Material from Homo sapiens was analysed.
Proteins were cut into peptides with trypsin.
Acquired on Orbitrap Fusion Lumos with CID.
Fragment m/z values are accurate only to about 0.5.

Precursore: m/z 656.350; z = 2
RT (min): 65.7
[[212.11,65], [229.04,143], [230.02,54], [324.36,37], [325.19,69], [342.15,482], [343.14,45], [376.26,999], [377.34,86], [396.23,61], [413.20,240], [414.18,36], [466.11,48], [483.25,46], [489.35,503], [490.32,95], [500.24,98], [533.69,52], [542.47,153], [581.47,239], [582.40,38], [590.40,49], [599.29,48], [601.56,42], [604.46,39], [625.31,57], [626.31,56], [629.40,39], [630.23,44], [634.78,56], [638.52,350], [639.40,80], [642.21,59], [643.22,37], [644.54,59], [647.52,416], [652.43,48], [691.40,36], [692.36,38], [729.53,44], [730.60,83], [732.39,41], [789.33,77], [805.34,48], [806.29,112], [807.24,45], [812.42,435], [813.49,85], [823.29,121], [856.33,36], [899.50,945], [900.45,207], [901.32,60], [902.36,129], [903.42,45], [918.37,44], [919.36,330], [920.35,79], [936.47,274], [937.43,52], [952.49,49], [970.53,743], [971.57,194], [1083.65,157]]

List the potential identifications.
NNLASC(cam)YLK(tmt) - 99%

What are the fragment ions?
b2-NH3 (212.11) | b2 (229.04) | b3-NH3 (325.19) | b3 (342.15) | y1 (376.26) | y1 iso1 (377.34) | b4-NH3 (396.23) | b4 (413.20) | b4 iso1 (414.18) | b5-NH3 (483.25) | y2 (489.35) | y2 iso1 (490.32) | b5 (500.24) | y7(2+) (542.47) | y8(2+) (599.29) | b6-H2O (642.21) | p-H2O(2+) (647.52) | y3 (652.43) | b7-H2O (805.34) | b7-NH3 (806.29) | b7-NH3 iso1 (807.24) | y4 (812.42) | y4 iso1 (813.49) | b7 (823.29) | y5 (899.50) | y5 iso1 (900.45) | b8-H2O (918.37) | b8-NH3 (919.36) | b8-NH3 iso1 (920.35) | b8 (936.47) | b8 iso1 (937.43) | y6-H2O (952.49) | y6 (970.53) | y6 iso1 (971.57) | y7 (1083.65)

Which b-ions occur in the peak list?
b2, b3, b4, b5, b7 and b8.

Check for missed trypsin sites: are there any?
No.

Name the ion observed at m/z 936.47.
That's b8 at m/z 936.47, in other words the first 8 residues (NNLASCYL), charge 1+.

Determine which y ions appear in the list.
y1, y2, y3, y4, y5, y6, y7 and y8.